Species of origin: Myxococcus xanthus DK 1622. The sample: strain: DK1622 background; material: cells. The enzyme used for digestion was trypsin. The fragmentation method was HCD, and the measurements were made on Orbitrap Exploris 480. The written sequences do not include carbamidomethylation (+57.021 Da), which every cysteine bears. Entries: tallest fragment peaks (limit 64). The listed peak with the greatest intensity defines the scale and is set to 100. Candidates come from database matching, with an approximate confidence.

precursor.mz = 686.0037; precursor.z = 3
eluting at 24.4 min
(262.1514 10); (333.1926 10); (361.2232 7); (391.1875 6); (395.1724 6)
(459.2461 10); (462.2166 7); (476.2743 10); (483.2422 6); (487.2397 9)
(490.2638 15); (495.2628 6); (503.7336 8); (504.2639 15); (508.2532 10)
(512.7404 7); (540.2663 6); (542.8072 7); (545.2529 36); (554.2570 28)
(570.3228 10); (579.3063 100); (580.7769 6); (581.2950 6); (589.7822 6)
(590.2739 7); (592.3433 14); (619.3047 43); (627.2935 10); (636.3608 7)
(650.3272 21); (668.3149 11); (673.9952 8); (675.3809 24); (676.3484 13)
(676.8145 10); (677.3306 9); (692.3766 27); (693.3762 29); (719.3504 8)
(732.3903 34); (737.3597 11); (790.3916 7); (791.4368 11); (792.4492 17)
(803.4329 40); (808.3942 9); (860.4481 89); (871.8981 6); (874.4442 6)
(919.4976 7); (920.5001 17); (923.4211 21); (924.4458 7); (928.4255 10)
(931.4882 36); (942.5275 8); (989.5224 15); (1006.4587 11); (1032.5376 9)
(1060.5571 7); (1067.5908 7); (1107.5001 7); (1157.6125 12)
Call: DAAHLAASADTTAGALEEVSR
Match confidence: 99%
Alternatives: -
Mods: none
Molecular formula: C84H138N26O34
Precursor mass error: +1.2 ppm
Matched intensity: 46%
Backbone bonds with an ion: 15 of 20
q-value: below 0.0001
Protein's organism: Myxococcus xanthus
Order not shown by the fragments: D1-H4, S20-R21
Interpreted peaks: y2 = 262.15; y3 = 361.22; b4 = 395.17; b10^2 = 462.22; y4 = 490.26; b11-H2O^2 = 503.73; b5 = 508.25; b11^2 = 512.74; b12-H2O^2 = 554.26; b13-H2O^2 = 589.78; y5 = 619.30; b14^2 = 627.29; b7 = 650.33; b16^2 = 719.35; y6 = 732.39; b8 = 737.36; b9-H2O = 790.39; y7 = 803.43; b9 = 808.39; y8 = 860.45; b10 = 923.42; y9 = 931.49; b11-H2O = 1006.46; y10 = 1032.54; b12-H2O = 1107.50